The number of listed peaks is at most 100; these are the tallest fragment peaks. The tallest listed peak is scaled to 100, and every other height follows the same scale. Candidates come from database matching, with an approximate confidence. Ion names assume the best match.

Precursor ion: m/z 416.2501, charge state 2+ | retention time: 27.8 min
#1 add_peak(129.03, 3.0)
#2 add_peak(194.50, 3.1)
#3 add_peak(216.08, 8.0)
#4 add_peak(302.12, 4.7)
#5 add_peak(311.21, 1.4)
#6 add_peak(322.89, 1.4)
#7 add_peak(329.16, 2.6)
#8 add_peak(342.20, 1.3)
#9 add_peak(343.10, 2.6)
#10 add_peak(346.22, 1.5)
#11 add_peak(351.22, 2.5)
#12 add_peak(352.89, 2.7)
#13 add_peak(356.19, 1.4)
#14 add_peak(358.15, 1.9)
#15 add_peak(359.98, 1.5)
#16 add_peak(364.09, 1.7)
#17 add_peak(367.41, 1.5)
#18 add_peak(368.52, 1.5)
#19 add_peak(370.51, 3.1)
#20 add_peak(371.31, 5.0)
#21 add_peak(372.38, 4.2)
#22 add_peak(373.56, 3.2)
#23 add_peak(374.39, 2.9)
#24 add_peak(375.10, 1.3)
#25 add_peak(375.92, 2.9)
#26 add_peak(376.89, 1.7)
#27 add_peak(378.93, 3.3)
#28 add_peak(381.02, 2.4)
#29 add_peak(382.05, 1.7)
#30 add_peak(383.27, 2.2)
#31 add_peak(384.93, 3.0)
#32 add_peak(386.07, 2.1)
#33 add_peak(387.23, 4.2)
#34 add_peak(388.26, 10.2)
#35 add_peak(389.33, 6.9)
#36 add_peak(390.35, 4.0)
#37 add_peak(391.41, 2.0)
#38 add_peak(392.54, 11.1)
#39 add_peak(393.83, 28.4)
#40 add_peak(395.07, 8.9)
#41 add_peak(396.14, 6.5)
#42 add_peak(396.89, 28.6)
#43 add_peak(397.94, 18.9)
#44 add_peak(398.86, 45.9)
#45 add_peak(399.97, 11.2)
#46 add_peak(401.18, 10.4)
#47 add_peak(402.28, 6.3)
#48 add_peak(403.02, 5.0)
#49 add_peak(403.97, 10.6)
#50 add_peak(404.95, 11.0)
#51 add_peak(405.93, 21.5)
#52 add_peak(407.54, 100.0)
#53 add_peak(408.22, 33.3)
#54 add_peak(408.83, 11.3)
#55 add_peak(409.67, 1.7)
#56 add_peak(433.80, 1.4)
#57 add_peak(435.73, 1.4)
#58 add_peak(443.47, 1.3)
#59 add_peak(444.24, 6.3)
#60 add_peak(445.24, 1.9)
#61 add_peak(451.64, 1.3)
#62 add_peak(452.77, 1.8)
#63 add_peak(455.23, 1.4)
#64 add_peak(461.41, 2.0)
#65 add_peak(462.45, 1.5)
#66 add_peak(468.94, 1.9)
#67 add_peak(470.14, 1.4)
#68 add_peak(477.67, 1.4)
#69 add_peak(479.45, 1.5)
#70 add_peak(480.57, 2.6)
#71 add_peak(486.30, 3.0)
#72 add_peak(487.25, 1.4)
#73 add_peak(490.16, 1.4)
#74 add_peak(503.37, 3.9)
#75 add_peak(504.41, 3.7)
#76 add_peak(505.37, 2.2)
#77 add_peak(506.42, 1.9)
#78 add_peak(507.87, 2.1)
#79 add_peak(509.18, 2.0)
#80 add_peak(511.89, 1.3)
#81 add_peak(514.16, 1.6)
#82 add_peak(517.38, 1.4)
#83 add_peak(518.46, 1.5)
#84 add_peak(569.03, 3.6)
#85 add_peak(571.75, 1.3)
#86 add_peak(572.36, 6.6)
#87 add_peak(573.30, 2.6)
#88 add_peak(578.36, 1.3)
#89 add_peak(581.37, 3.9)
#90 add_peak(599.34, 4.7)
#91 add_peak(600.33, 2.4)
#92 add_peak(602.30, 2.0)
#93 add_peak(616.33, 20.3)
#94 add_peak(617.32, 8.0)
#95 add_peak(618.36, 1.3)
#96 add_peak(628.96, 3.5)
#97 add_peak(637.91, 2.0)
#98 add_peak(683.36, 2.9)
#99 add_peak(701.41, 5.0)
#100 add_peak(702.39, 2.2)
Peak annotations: 216.08 -> b2, 329.16 -> b3, 388.26 -> y3, 407.54 -> precursor-H2O^2, 408.22 -> precursor-NH3^2, 444.24 -> b4, 445.24 -> b4 M+1, 486.30 -> y4-NH3, 503.37 -> y4, 572.36 -> b5, 573.30 -> b5 M+1, 599.34 -> y5-NH3, 600.33 -> y5-NH3 M+1, 616.33 -> y5, 617.32 -> y5 M+1
Best hit: QSLDKIK - possible; or KSEVAGIK - unlikely
Measured neutral mass: 830.486 Da

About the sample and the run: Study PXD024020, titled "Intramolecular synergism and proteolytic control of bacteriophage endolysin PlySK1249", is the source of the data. Species listed for the study: Streptococcus agalactiae FSL S3-026 and Streptococcus dysgalactiae subsp. equisimilis SK1249. The digestion used trypsin. Fragment m/z values are accurate only to about 0.5.